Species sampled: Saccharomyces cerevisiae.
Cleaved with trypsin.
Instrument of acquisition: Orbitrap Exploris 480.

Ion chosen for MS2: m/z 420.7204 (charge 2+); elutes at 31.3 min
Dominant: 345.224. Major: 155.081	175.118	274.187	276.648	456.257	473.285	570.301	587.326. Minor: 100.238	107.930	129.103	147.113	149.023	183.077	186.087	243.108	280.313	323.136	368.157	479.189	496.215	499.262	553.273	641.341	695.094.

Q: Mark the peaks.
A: y1+ +R (175.118) | y2+ +V (274.187) | y3+ +A (345.224) | y4+ +Q (473.285) | y5+ +N (587.326) | b2+ +[Gln->pyro-Glu]-QA (183.077) | b4+ +AN (368.157) | b5+ +Q (496.215) | y4-NH3+ (456.257) | y5-NH3+ (570.301) | y6-NH3+ (641.341) | b5-NH3+ (479.189) | a2+ (155.081) | int. AN (186.087) | int. NQ (243.108)

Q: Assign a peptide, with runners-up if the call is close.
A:
1. [Gln->pyro-Glu]-QAANQAVR (very strong, 99%)

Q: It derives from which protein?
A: Tricarboxylate transport protein (CTP1, P38152), residues 182 to 189.

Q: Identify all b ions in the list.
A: b2, b4 and b5.